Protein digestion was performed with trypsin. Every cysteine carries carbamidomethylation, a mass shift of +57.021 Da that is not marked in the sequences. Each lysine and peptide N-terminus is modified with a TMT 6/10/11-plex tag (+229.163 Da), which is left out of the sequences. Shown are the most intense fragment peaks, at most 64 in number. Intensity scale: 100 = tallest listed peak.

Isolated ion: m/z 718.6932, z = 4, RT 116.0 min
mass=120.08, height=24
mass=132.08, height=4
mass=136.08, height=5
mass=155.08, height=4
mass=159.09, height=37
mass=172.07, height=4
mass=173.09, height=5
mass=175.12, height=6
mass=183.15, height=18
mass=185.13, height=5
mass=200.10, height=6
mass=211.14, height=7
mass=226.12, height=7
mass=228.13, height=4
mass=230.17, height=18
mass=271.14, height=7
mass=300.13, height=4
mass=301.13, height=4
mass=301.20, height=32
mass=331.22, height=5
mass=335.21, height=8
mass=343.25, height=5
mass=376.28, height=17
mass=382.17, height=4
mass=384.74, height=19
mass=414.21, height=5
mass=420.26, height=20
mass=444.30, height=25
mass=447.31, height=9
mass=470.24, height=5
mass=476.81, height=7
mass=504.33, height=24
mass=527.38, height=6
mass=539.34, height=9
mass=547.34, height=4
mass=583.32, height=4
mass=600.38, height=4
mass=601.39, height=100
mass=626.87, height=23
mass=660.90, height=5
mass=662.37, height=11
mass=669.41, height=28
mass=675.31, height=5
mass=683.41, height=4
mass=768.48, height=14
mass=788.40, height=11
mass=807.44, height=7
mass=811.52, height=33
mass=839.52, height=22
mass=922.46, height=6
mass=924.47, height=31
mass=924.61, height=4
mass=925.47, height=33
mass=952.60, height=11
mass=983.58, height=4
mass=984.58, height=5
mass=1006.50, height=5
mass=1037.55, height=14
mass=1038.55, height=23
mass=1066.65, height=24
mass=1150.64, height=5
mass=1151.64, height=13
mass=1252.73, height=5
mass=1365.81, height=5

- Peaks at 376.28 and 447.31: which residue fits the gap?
  A gap of 71.03 fits alanine (A), residue mass 71.04.

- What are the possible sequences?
  TIPQVALNWLIAQGNVIPIPGAK (prob. 90%)

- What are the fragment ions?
  y4: 601.39
Imm-W: 159.09
y6: 811.52
y4(2+): 301.20
b4: 669.41
b2: 444.30
y3: 504.33
b8: 1066.65
b6: 839.52
cleaved tag: 230.17
int. IP-28: 183.15
y1: 376.28
b5: 768.48
b7: 952.60
y2: 447.31
int. IP: 211.14
int. PQ: 226.12
int. GNV: 271.14
int. AQ: 200.10
b1: 331.22
int. LNW: 414.21
b9: 1252.73
int. AL: 185.13
b10: 1365.81
int. GN: 172.07
int. NW: 301.13
int. PG: 155.08
int. QGN: 300.13
y7: 924.61
int. QV: 228.13

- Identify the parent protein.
  NADP-dependent oxidoreductase domain-containing protein (Synpcc7942_0026, Q31SB1), residues 264 to 286.

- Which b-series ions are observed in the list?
  b1, b2, b4, b5, b6, b7, b8, b9 and b10.

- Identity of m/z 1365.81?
  The identity of the m/z 1365.81 peak is b10: the first 10 residues (TIPQVALNWL), charge 1+.